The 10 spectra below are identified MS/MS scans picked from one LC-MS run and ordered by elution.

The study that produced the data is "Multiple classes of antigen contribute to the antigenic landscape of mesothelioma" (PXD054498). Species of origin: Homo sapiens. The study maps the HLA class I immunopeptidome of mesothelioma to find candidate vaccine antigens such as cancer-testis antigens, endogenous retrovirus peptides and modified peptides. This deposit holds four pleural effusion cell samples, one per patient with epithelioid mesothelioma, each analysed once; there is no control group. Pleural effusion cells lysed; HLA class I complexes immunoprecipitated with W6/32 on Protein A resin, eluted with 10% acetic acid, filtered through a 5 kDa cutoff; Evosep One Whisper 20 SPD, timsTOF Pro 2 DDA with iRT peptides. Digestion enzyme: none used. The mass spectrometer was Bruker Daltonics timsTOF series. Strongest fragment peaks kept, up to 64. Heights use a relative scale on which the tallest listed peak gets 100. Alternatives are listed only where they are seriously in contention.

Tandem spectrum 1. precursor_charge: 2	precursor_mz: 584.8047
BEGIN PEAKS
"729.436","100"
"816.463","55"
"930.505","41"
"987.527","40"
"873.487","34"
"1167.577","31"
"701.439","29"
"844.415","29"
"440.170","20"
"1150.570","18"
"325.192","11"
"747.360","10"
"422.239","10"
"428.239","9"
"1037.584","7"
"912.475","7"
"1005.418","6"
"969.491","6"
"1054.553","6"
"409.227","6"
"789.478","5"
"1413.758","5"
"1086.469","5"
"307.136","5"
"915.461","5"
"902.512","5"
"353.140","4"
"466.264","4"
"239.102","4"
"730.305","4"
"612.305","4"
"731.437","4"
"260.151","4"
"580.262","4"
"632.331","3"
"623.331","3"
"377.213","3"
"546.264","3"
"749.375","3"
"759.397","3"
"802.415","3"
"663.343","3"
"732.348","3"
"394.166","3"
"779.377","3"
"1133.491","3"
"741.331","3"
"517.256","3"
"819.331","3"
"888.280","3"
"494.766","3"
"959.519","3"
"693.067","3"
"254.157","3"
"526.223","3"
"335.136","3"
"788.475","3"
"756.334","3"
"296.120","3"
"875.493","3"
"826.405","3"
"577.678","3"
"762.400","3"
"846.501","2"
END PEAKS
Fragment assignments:
m/z 239.102: y2+ +GY
m/z 296.120: y3+ +G
m/z 353.140: y4+ +G
m/z 440.170: y5+ +S
m/z 747.360: y8+ +PPI
m/z 844.415: y9+ +P
m/z 915.461: y10+ +A
m/z 254.157: b2+ +RP
m/z 325.192: b3+ +A
m/z 422.239: b4+ +P
m/z 729.436: b7+ +PPI
m/z 816.463: b8+ +S
m/z 873.487: b9+ +G
m/z 930.505: b10+ +G
m/z 987.527: b11+ +G
m/z 335.136: y4-H2O+
m/z 826.405: y9-H2O+
m/z 428.239: b9-H2O++
m/z 912.475: b10-H2O+
m/z 969.491: b11-H2O+
m/z 701.439: a7+
m/z 788.475: a8+
m/z 902.512: a10+
m/z 959.519: a11+
Suggested sequence: RPAPPPISGGGY
Match confidence: 99%
Explained intensity: 70%
Protein: Fibrinogen beta chain (FGB, P02675)
Stretches of unproven order: R1-P2, P5-I7

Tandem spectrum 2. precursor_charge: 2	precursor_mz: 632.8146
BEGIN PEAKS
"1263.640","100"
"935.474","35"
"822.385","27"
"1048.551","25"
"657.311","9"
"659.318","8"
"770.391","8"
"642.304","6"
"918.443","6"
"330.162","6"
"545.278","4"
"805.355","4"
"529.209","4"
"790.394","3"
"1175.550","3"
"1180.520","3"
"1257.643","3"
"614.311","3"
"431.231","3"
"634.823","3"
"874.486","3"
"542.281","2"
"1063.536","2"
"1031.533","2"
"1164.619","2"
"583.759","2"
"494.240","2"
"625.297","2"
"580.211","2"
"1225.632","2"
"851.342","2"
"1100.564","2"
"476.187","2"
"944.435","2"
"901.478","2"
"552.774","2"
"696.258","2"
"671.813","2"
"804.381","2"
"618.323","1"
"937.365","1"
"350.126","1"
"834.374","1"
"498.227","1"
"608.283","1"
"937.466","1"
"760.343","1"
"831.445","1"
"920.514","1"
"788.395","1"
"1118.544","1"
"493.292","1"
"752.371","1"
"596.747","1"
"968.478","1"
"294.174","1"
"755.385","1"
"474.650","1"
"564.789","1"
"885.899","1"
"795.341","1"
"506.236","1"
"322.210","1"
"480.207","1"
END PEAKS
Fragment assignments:
m/z 294.174: y2+ +KF
m/z 431.231: y3+ +H
m/z 545.278: y4+ +N
m/z 659.318: y5+ +N
m/z 822.385: y6+ +Y
m/z 935.474: y7+ +L
m/z 1048.551: y8+ +I
m/z 330.162: b3+ +SEI
m/z 834.374: b7+
m/z 642.304: y5-NH3+
m/z 805.355: y6-NH3+
m/z 918.443: y7-NH3+
m/z 1031.533: y8-NH3+
m/z 494.240: int NNHK
m/z 529.209: int YNNH
Suggested sequence: SEILYNNHKF
Match confidence: 99%
Explained intensity: 41%
Protein: Receptor-type tyrosine-protein phosphatase C (PTPRC, P08575)
Stretches of unproven order: S1-E2, K9-F10

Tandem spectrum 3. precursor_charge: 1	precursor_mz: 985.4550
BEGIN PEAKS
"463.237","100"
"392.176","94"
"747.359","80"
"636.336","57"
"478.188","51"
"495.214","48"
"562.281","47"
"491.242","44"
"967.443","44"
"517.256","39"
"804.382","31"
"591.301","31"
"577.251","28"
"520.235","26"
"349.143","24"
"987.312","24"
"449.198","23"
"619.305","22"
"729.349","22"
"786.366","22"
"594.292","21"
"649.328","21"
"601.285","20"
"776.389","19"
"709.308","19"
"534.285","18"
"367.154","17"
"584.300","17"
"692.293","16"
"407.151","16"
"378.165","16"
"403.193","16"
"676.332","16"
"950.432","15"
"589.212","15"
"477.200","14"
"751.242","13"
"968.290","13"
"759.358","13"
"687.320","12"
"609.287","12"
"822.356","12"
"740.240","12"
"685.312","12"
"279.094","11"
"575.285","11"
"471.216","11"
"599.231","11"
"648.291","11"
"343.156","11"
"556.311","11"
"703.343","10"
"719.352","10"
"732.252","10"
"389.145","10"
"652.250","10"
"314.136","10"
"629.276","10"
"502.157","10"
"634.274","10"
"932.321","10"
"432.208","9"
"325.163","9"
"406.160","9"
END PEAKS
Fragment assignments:
m/z 367.154: y3+ +QGY
m/z 495.214: y5+ +AG
m/z 594.292: y6+ +V
m/z 709.308: y7+ +D
m/z 392.176: b3+ +LYD
m/z 491.242: b4+ +V
m/z 562.281: b5+ +A
m/z 619.305: b6+ +G
m/z 747.359: b7+ +Q
m/z 804.382: b8+ +G
m/z 349.143: y3-H2O+
m/z 407.151: y4-NH3+
m/z 478.188: y5-NH3+
m/z 577.251: y6-NH3+
m/z 692.293: y7-NH3+
m/z 601.285: b6-H2O+
m/z 729.349: b7-H2O+
m/z 786.366: b8-H2O+
m/z 534.285: a5+
m/z 591.301: a6+
m/z 776.389: a8+
m/z 967.443: parent-H2O+
m/z 279.094: int YD
m/z 343.156: int DVAG
m/z 378.165: int YDV
m/z 449.198: int YDVA
Suggested sequence: LYDVAGQGY
Match confidence: 99%
Explained intensity: 55%
Protein: Serine/threonine-protein phosphatase 2A regulatory subunit B'' subunit gamma (PPP2R3C, Q969Q6)
Stretches of unproven order: L1-Y2

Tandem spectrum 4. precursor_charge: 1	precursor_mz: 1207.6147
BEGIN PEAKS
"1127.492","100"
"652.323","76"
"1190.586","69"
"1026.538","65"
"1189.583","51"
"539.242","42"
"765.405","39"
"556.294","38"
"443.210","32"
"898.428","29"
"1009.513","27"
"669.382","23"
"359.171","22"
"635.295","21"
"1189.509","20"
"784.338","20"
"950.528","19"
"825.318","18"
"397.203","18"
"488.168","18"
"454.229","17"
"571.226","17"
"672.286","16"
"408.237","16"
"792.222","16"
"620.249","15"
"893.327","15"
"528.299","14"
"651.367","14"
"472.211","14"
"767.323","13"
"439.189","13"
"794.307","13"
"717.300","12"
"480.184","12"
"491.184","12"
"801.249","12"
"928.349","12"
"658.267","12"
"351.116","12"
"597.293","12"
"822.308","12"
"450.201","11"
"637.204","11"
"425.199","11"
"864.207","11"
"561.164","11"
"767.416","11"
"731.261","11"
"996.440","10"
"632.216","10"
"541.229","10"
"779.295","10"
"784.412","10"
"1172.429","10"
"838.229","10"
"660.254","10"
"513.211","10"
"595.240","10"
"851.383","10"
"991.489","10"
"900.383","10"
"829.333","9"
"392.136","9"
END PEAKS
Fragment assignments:
m/z 539.242: y4+
m/z 652.323: y5+ +L
m/z 765.405: y6+ +I
m/z 443.210: b4+
m/z 556.294: b5+ +I
m/z 669.382: b6+ +L
m/z 784.412: b7+ +D
m/z 1026.538: b9+ +NK
m/z 635.295: y5-NH3+
m/z 651.367: b6-H2O+
m/z 1009.513: b9-NH3+
m/z 528.299: a5+
m/z 1189.583: parent-H2O+
m/z 1190.586: parent-NH3+
Suggested sequence: EEALILDNKY
Match confidence: 99%
Explained intensity: 41%
Protein: Spectrin alpha chain, non-erythrocytic 1 (SPTAN1, Q13813)
Stretches of unproven order: E1-L4, N8-K9

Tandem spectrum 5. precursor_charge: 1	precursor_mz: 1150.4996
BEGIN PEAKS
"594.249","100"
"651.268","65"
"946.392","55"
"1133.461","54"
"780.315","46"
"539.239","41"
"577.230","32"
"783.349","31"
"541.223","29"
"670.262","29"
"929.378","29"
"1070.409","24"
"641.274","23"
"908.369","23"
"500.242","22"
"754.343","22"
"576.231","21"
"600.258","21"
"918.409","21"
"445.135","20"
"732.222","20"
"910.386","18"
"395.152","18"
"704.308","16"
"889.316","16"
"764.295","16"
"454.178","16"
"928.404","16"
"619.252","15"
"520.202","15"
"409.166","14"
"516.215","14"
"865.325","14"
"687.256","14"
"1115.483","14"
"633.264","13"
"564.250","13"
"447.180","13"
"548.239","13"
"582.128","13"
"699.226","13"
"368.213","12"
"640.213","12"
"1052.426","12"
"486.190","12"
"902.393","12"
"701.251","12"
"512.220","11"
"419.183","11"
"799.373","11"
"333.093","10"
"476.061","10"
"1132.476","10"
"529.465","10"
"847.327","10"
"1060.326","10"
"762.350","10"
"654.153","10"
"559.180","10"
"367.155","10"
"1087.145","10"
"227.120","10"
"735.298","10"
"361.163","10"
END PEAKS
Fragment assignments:
m/z 594.249: y4+
m/z 651.268: y5+ +G
m/z 780.315: y6+ +E
m/z 908.369: y7+ +Q
m/z 500.242: b4+
m/z 783.349: b7+ +GPE
m/z 946.392: b8+ +Y
m/z 576.231: y4-H2O+
m/z 633.264: y5-H2O+
m/z 539.239: b5-H2O+
m/z 928.404: b8-H2O+
m/z 929.378: b8-NH3+
m/z 918.409: a8+
m/z 1132.476: parent-H2O+
m/z 1133.461: parent-NH3+
m/z 447.180: int GPEY
Suggested sequence: IEQEGPEYW
Match confidence: 99%
Explained intensity: 44%
Stretches of unproven order: I1-E2, P6-E7

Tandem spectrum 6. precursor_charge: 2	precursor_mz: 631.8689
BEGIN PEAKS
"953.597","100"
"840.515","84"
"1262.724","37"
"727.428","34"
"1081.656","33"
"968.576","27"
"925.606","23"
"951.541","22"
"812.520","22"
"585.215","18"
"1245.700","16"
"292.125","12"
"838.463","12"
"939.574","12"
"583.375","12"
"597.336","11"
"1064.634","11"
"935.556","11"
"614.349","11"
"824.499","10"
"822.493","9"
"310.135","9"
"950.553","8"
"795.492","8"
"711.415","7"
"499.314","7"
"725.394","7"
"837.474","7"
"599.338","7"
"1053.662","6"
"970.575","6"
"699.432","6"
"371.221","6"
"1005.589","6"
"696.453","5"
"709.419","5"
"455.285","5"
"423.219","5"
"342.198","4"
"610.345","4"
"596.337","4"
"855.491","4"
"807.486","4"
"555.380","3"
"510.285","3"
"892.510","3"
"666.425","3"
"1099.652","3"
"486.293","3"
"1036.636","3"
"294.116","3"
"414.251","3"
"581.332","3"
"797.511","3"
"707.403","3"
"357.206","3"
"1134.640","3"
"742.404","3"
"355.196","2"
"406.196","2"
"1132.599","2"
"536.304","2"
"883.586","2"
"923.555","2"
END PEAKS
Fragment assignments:
m/z 310.135: y2+ +QY
m/z 423.219: y3+ +I
m/z 536.304: y4+ +L
m/z 892.510: y7+ +KDI
m/z 1005.589: y8+ +I
m/z 1134.640: y9+ +E
m/z 371.221: b3+ +KEI
m/z 499.314: b4+ +K
m/z 614.349: b5+ +D
m/z 727.428: b6+ +I
m/z 840.515: b7+ +L
m/z 953.597: b8+ +I
m/z 1081.656: b9+ +Q
m/z 292.125: y2-H2O+
m/z 406.196: y3-NH3+
m/z 596.337: b5-H2O+
m/z 709.419: b6-H2O+
m/z 822.493: b7-H2O+
m/z 1064.634: b9-NH3+
m/z 699.432: a6+
m/z 812.520: a7+
m/z 925.606: a8+
m/z 1053.662: a9+
m/z 1262.724: parent+
m/z 342.198: int DIL
m/z 357.206: int IKD
m/z 455.285: int DILI
Suggested sequence: KEIKDILIQY
Match confidence: 99%
Explained intensity: 63%
Protein: Small ribosomal subunit protein uS9 (RPS16, P62249)
Stretches of unproven order: none

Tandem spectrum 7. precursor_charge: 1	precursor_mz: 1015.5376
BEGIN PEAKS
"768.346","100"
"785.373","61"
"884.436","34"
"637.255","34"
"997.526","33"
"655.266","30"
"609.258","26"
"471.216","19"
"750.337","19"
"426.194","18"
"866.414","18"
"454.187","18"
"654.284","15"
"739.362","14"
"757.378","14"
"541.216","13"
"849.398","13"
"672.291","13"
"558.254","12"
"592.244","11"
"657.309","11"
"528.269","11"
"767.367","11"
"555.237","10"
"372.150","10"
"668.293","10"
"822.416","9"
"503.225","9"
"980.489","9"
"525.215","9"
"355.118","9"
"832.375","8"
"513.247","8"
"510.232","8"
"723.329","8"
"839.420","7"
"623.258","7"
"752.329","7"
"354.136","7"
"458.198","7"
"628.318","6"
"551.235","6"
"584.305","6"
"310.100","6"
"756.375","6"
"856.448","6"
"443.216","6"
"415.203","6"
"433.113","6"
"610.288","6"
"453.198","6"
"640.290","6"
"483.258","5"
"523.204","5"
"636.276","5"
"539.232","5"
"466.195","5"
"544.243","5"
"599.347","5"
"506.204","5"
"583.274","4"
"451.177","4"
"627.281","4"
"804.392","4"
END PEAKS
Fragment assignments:
m/z 372.150: b3+ +QEN
m/z 471.216: b4+ +V
m/z 558.254: b5+ +S
m/z 672.291: b6+ +N
m/z 785.373: b7+ +L
m/z 884.436: b8+ +V
m/z 454.187: b4-NH3+
m/z 541.216: b5-NH3+
m/z 654.284: b6-H2O+
m/z 655.266: b6-NH3+
m/z 767.367: b7-H2O+
m/z 768.346: b7-NH3+
m/z 443.216: a4+
m/z 757.378: a7+
m/z 856.448: a8+
m/z 997.526: parent-H2O+
Suggested sequence: QENVSNLVI
Match confidence: 99%
Explained intensity: 48%
Protein: Adenylyl cyclase-associated protein 1 (CAP1, Q01518)
Stretches of unproven order: Q1-N3

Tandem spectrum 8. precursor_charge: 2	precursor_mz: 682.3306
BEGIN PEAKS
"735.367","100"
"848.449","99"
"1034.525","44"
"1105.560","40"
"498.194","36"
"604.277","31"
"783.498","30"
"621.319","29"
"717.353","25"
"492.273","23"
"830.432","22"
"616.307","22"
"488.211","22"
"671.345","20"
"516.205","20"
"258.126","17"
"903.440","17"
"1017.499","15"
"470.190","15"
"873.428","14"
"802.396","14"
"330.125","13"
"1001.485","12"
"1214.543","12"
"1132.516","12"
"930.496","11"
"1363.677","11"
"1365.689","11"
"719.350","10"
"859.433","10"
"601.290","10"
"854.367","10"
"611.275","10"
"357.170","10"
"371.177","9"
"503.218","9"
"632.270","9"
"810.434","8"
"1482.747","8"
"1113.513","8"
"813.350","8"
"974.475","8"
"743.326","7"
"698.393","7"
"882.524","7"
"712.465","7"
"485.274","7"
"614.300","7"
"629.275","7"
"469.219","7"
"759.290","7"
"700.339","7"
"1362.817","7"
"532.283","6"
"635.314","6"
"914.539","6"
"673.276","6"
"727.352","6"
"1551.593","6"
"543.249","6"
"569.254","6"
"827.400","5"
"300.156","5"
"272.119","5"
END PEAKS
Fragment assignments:
m/z 492.273: y4+
m/z 621.319: y5+ +E
m/z 735.367: y6+ +N
m/z 848.449: y7+ +I
m/z 1034.525: y8+ +W
m/z 1105.560: y9+ +A
m/z 330.125: b3+ +EEA
m/z 516.205: b4+ +W
m/z 629.275: b5+ +I
m/z 743.326: b6+ +N
m/z 717.353: y6-H2O+
m/z 830.432: y7-H2O+
m/z 1017.499: y8-NH3+
m/z 498.194: b4-H2O+
m/z 611.275: b5-H2O+
m/z 854.367: b7-H2O+
m/z 1113.513: b9-H2O+
m/z 1214.543: b10-H2O+
m/z 488.211: a4+
m/z 601.290: a5+
m/z 357.170: int INE
m/z 485.274: int INEK
m/z 503.218: int NEKM
m/z 543.249: int WINE
Suggested sequence: EEAWINEKMTL
Match confidence: 99%
Explained intensity: 58%
Protein: Spectrin alpha chain, non-erythrocytic 1 (SPTAN1, Q13813)
Stretches of unproven order: K8-L11

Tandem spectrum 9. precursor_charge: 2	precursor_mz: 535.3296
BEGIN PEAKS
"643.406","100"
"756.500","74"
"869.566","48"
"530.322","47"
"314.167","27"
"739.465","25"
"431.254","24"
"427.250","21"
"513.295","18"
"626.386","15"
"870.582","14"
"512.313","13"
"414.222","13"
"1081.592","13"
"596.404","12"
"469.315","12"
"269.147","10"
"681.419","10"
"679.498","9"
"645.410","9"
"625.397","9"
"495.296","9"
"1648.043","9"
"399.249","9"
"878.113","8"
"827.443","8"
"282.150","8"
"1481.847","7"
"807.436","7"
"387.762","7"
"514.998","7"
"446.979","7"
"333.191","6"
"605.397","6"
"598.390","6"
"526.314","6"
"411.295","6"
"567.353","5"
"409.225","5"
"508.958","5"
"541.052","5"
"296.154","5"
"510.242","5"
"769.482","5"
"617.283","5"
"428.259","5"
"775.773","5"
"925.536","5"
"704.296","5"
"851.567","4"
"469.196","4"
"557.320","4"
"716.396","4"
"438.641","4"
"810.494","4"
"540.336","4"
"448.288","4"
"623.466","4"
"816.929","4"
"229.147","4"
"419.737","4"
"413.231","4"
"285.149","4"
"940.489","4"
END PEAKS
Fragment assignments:
m/z 431.254: y4+
m/z 530.322: y5+ +V
m/z 643.406: y6+ +L
m/z 756.500: y7+ +L
m/z 869.566: y8+ +L
m/z 314.167: b3+ +AEL
m/z 427.250: b4+ +L
m/z 540.336: b5+ +L
m/z 414.222: y4-NH3+
m/z 513.295: y5-NH3+
m/z 626.386: y6-NH3+
m/z 739.465: y7-NH3+
m/z 296.154: b3-H2O+
m/z 399.249: a4+
m/z 526.314: parent-H2O++
m/z 428.259: b4+ 13C
m/z 870.582: y8+ 13C
Suggested sequence: AELLLVGNKL
Match confidence: 99%
Explained intensity: 60%
Protein: Ras-related protein Rab-12 (RAB12, Q6IQ22)
Stretches of unproven order: A1-E2, G7-L10

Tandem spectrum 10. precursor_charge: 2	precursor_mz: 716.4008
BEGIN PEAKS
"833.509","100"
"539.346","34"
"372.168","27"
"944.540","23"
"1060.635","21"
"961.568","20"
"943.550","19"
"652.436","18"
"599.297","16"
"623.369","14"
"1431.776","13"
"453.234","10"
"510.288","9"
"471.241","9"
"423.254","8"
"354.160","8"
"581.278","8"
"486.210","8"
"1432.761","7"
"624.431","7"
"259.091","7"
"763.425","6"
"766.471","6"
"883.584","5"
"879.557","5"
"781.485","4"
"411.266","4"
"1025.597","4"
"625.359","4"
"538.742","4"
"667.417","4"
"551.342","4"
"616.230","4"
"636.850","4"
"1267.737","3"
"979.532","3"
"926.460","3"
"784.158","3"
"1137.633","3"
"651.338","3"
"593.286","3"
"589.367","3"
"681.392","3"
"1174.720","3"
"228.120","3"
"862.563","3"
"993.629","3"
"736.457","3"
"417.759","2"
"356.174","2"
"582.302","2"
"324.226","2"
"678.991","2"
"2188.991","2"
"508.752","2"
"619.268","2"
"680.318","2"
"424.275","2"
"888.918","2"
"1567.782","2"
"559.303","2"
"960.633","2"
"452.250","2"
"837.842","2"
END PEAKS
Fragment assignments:
m/z 423.254: y3+ +KLY
m/z 510.288: y4+ +S
m/z 623.369: y5+ +I
m/z 736.457: y6+ +I
m/z 833.509: y7+ +P
m/z 961.568: y8+ +Q
m/z 1060.635: y9+ +V
m/z 259.091: b2+ +EE
m/z 372.168: b3+ +I
m/z 471.241: b4+ +V
m/z 599.297: b5+ +Q
m/z 1137.633: b10+
m/z 943.550: y8-H2O+
m/z 944.540: y8-NH3+
m/z 354.160: b3-H2O+
m/z 453.234: b4-H2O+
m/z 581.278: b5-H2O+
m/z 324.226: int PII
m/z 539.346: int PIISK
m/z 652.436: int PIISKL
Suggested sequence: EEIVQPIISKLY
Match confidence: 99%
Explained intensity: 69%
Protein: Endoplasmic reticulum chaperone BiP (HSPA5, P11021)
Stretches of unproven order: L11-Y12